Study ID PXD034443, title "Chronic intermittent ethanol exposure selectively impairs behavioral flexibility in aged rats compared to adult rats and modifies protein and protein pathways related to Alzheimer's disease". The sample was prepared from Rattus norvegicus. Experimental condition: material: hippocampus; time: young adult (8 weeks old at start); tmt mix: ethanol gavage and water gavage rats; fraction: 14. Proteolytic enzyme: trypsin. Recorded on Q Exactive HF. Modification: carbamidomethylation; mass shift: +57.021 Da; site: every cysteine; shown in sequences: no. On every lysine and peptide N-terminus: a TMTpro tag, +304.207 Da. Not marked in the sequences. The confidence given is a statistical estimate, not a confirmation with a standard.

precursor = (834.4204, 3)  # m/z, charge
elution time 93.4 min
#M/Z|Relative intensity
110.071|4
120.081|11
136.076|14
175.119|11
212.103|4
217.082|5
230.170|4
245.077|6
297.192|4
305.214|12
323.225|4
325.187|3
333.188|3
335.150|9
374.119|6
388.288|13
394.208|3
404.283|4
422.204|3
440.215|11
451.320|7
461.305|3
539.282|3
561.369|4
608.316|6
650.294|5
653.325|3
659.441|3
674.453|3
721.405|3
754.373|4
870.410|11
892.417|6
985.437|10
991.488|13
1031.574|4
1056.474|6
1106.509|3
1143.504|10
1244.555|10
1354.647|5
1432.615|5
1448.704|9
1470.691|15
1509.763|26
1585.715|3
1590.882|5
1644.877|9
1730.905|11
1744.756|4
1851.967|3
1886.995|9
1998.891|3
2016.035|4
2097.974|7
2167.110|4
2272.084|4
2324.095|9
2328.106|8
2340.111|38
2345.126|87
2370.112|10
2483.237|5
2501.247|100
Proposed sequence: VVGVQEDGSVVDVLESVECR with a sodium ion in place of a proton (+21.982 Da) (unlocalised)
Posterior probability: 40%
Observed mass: 2500.239 Da
Peak labels: 175.119 (y1), 305.214 (cleaved tag), 335.150 (y2), 404.283 (b1), 650.294 (y5), 659.441 (b4), 892.417 (y7), 991.488 (y8), 1106.509 (y9), 1448.704 (y13), 1585.715 (y14), 1851.967 (b15), 1998.891 (y18), 2097.974 (y19), 2167.110 (b18), 2501.247 (precursor)